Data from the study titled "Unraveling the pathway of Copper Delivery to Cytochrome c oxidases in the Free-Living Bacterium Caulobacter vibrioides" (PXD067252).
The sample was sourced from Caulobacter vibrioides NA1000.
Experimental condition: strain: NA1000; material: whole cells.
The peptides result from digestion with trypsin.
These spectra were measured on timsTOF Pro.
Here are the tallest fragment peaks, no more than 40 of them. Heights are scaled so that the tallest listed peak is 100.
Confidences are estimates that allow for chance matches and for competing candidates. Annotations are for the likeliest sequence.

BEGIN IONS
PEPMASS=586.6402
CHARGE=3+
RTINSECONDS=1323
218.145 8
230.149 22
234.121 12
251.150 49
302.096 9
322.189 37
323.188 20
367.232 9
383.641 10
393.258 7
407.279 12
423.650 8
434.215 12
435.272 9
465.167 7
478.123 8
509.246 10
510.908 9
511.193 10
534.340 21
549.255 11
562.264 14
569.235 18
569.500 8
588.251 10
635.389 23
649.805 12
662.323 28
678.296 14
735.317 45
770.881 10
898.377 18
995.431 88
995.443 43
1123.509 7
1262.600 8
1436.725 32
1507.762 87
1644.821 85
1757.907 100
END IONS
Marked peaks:
549.255,y5
678.296,y6
735.317,y7
898.377,y8
995.431,y9
562.264,y10 2+
662.323,y12 2+
1436.725,y13
1507.762,y14
1644.821,y15
251.150,b2
322.189,b3
435.272,b4
534.340,b5
635.389,b6
770.881,b14 2+
407.279,a4
1757.907,precursor
230.149,int(TK)
302.096,int(GED)
Possible sequences: {"LHAIVTKPYGEDSEAK": "secure"}
Modifications: none; Chemical formula: C78H124N20O26; Calculated monoisotopic mass: 1756.8996 Da; Error: -0.5 ppm; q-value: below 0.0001; Protein match: Two-component response regulator (CCNA_02783, A0A0H3CD37); Organism: Caulobacter vibrioides; Residues whose order the peaks leave open: D12-E14, A15-K16